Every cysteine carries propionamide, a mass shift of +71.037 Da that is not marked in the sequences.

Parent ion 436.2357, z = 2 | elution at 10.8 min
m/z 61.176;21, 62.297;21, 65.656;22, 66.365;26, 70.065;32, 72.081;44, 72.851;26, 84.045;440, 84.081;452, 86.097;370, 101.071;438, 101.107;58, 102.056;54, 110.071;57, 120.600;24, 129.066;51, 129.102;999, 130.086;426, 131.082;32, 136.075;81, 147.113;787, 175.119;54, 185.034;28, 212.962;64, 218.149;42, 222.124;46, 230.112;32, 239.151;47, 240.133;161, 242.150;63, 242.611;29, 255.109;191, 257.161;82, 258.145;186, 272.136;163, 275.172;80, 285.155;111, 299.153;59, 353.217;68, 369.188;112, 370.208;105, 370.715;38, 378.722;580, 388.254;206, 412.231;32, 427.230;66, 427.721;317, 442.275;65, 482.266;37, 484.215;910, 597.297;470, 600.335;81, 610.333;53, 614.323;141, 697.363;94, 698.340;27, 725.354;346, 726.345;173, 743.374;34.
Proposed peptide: DRPDLQK
Probability correct: 0.99
PTMs: none
Chemical formula: C36H62N12O13
Matched intensity: 83%
Backbone bonds with an ion: 6 of 6
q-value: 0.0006
Precursor neutral mass: 870.457 Da
Stretches of unproven order: none
Peaks accounted for: [(70.065, "immonium P"), (84.045, "immonium Q-NH3"), (84.081, "immonium K-NH3"), (86.097, "immonium L/I"), (101.071, "immonium Q"), (101.107, "immonium K"), (129.102, "y1-H2O"), (130.086, "y1-NH3"), (147.113, "y1"), (242.150, "internal LQ"), (242.611, "b4^2"), (255.109, "b2-NH3"), (257.161, "y2-H2O"), (258.145, "y2-NH3"), (272.136, "b2"), (275.172, "y2"), (299.153, "b5^2"), (369.188, "b3"), (370.208, "y6-NH3^2"), (378.722, "y6^2"), (388.254, "y3"), (427.230, "prec-H2O^2"), (427.721, "prec-NH3^2"), (484.215, "b4"), (597.297, "b5"), (600.335, "y5"), (697.363, "a6"), (725.354, "b6")]

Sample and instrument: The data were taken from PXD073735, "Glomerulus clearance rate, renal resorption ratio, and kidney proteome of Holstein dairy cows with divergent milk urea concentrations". Taxonomy: Bos taurus. Recorded for this sample: strain: German Holstein; material: kidney cortex and medulla; medium: total mixed ration, 15% crude protein. Proteolysis was carried out with trypsin. The spectra were recorded on Q Exactive HF.